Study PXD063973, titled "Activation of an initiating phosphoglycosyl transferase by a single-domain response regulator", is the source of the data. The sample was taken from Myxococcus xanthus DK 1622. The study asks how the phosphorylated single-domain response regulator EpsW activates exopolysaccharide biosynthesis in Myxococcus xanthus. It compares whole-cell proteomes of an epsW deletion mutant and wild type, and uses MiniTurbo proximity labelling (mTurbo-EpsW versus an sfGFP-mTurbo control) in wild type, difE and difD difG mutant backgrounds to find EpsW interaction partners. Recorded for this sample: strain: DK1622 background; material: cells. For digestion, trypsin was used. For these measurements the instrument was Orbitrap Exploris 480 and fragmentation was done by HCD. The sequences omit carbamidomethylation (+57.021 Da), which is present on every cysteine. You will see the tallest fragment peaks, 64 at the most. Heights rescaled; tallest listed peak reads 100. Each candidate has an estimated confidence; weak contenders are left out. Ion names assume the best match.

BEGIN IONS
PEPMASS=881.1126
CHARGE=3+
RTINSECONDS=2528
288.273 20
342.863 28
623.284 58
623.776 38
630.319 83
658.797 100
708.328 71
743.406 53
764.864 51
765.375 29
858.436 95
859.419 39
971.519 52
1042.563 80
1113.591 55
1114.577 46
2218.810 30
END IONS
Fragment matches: 630.319: y6; 743.406: y7; 858.436: y8; 971.519: y9; 1042.563: y10; 1113.591: y11; 623.284: b12(2+); 658.797: b13(2+); 708.328: b14(2+); 764.864: b15(2+)
Candidates:
1) EAGACKDEALAEAVLAALDLPATDAR - 90%
Mods: only the fixed ones
Theoretical neutral mass: 2640.3065 Da
Precursor error: +3.6 ppm
Share of listed intensity explained: 75%
Backbone bonds with an ion: 9 of 25
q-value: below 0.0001
From protein: Lipoprotein (MXAN_4182, Q1D4R6)
Residues: 170-195
Species: Myxococcus xanthus
Measured neutral mass: 2640.316 Da